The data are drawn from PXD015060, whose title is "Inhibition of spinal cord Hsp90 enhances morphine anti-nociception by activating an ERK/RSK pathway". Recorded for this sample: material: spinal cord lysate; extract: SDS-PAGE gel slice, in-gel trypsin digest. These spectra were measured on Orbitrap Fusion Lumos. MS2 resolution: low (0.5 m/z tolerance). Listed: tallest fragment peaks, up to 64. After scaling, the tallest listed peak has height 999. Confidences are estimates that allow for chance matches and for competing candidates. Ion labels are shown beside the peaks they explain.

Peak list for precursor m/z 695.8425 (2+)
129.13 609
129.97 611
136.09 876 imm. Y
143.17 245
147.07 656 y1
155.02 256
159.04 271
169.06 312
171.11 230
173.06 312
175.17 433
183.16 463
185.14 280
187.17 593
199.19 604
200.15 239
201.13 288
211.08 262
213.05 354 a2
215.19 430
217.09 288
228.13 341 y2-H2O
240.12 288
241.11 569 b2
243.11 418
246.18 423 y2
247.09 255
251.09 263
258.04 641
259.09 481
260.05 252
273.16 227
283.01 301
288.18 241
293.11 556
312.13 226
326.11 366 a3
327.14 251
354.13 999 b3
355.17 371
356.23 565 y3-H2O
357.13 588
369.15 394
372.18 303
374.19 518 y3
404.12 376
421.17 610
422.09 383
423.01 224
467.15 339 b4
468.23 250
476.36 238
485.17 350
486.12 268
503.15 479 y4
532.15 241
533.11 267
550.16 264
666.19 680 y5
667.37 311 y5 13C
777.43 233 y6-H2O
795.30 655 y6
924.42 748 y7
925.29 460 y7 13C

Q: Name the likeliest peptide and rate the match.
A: (pyro)-QELLEEYEQVK (0.99)